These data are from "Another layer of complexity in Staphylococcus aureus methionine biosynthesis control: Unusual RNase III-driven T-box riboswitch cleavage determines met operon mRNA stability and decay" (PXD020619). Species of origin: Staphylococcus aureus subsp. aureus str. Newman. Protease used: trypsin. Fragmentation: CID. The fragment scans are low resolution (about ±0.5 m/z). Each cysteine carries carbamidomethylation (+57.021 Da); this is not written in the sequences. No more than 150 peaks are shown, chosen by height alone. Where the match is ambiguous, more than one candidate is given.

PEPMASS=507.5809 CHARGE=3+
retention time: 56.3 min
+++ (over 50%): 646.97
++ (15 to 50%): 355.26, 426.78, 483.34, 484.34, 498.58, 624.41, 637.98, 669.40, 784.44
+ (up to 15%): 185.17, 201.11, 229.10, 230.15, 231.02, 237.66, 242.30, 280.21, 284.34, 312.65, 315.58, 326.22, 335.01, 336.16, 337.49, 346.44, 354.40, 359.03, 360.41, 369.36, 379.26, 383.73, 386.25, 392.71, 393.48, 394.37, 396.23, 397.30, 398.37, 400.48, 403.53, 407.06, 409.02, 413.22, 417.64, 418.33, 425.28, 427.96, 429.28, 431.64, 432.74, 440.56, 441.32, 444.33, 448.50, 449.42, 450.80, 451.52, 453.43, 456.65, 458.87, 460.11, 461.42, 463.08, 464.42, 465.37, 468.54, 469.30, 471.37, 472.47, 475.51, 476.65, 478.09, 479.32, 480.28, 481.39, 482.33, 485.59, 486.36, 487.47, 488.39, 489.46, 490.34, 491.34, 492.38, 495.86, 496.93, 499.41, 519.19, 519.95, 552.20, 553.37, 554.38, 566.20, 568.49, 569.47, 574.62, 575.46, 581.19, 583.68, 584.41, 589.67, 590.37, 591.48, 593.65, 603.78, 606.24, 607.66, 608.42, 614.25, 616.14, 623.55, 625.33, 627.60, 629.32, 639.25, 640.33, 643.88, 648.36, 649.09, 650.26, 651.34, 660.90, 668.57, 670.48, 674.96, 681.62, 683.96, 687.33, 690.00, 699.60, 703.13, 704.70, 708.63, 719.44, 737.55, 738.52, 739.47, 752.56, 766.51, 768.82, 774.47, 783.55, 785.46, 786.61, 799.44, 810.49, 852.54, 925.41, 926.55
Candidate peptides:
1. DINR[Label:13C(6)15N(4)]DIDDAEQAK[Label:13C(6)15N(2)]	99%
PTMs: a heavy SILAC label on R4 and a heavy SILAC label on K13
Calculated monoisotopic mass: 1519.7233 Da
Precursor error: -1.6 ppm
Intensity explained: 53%
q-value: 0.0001
Organism: Staphylococcus aureus
Measured neutral mass: 1519.721 Da
Order not shown by the fragments: D1-I2, N3-D5
Annotated peaks:
mz,ion
646.97,y11²⁺
784.44,y7
637.98,y11-H2O²⁺
669.40,y6
624.41,b5
484.34,b8²⁺
483.34,y4
426.78,b7²⁺
201.11,a2
554.38,y5
737.55,b6
392.71,y7²⁺
229.10,b2
369.36,b6²⁺
785.46,y7+i
354.40,y3
625.33,b5+i
683.96,b12²⁺
648.36,b11²⁺
852.54,b7
584.41,b10²⁺
449.42,y8²⁺
738.52,b6+i
670.48,y6+i
519.95,b9²⁺